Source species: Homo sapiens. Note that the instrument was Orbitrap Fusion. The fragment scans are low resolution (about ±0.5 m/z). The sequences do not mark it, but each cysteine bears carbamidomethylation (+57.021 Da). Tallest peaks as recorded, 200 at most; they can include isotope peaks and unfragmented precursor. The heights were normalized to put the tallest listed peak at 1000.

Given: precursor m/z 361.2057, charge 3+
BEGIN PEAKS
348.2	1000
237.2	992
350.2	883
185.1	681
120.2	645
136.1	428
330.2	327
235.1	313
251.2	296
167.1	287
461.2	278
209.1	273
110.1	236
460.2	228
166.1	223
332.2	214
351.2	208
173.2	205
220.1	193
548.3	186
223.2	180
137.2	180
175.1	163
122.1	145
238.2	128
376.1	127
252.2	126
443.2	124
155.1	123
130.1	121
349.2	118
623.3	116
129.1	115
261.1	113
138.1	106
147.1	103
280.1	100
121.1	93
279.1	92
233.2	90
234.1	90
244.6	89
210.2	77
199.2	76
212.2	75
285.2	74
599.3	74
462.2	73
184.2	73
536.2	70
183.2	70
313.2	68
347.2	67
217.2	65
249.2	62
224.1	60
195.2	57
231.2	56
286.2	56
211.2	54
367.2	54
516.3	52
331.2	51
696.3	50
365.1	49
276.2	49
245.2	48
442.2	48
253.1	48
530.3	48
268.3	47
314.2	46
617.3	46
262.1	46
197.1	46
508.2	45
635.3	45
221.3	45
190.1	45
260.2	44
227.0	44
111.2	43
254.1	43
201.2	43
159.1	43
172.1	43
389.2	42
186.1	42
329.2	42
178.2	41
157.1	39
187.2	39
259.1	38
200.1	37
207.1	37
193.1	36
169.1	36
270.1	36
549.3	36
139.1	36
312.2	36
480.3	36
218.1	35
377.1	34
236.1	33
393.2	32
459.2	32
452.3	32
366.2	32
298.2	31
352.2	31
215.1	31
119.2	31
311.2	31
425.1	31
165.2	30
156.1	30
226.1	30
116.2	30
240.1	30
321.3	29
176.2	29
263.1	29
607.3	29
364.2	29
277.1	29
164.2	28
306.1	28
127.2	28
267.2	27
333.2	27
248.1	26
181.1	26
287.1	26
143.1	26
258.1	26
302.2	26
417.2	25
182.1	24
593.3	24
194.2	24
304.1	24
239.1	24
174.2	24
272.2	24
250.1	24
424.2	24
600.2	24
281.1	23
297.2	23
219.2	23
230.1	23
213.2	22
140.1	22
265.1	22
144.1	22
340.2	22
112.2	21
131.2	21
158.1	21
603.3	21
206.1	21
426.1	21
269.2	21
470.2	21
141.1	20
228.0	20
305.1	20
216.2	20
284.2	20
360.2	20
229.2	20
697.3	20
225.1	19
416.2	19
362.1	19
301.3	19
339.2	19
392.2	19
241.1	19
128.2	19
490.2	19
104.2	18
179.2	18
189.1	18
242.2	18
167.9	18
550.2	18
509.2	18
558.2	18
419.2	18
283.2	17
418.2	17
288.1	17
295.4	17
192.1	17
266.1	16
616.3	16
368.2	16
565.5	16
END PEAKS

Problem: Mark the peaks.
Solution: 110.1 (H immonium), 136.1 (Y immonium), 167.1 (y1-H2O), 185.1 (y1), 209.1 (a2), 237.2 (b2), 330.2 (y2-H2O), 332.2 (b3-H2O), 348.2 (y2), 350.2 (b3), 351.2 (b3 isotope), 443.2 (y3-H2O), 461.2 (y3), 462.2 (y3 isotope), 548.3 (y4), 549.3 (y4 isotope)

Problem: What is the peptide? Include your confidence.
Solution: VHLPSSIYR[Label:13C(6)15N(4)]
How sure: firm

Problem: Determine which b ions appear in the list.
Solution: b2 and b3.

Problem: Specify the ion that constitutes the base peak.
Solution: The peak at m/z 348.2 comes from y2, that is, the last 2 residues (YR), charge 1+.

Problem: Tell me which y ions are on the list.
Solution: y1, y2, y3 and y4.

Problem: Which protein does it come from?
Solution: Helicase MOV-10 (MOV10, Q9HCE1), residues 569 to 577.